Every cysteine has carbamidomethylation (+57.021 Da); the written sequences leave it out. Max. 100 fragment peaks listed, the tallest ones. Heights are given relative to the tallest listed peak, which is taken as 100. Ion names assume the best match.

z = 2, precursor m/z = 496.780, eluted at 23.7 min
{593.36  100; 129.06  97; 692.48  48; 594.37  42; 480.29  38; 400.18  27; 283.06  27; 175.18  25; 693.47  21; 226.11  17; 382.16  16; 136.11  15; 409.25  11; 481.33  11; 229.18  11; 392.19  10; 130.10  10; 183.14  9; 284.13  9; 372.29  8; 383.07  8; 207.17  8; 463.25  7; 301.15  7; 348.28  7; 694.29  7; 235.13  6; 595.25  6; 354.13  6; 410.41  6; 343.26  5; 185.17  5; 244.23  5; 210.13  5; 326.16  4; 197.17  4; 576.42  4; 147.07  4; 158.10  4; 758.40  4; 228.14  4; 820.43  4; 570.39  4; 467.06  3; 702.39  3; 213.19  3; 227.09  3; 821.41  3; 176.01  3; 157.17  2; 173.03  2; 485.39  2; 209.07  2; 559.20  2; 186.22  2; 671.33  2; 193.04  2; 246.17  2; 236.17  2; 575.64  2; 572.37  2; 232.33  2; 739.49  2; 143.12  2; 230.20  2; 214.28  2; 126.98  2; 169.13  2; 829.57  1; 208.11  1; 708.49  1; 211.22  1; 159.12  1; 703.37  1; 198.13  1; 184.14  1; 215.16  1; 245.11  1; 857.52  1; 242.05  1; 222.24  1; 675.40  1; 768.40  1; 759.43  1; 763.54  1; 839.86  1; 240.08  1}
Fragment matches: 175.18: y1 +R, 246.17: y2 +A, 409.25: y3 +Y, 480.29: y4 +A, 593.36: y5 +I, 692.48: y6 +V, 173.03: b2 +GD, 301.15: b3 +K, 400.18: b4 +V, 157.17: y1-H2O, 158.10: y1-NH3, 228.14: y2-H2O, 229.18: y2-NH3, 392.19: y3-NH3, 463.25: y4-NH3, 576.42: y5-NH3, 283.06: b3-H2O, 382.16: b4-H2O, 372.29: a4, 136.11: Y immonium, 481.33: y4 isotope, 594.37: y5 isotope, 693.47: y6 isotope
Candidates: {"GDKVIAYAR": "99%"}
Modifications: none
Molecular formula: C44H73N13O13
Matched intensity: 59%
Cleavages seen: 7 of 8
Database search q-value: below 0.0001
Taxon: Mycolicibacterium smegmatis
Order not shown by the fragments: G1-D2

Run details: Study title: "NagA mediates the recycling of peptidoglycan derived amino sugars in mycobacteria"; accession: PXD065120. The sample was sourced from Mycolicibacterium smegmatis. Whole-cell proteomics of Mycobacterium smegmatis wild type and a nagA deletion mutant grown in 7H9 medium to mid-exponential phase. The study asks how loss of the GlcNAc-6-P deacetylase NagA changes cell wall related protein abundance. Experimental condition: material: whole cells; medium: Middlebrook 7H9; time: mid-exponential phase (OD600 0.8); genotype: wild type. Protein cleavage by trypsin. Which instrument? Orbitrap Fusion. The fragment scans are low resolution (about ±0.5 m/z).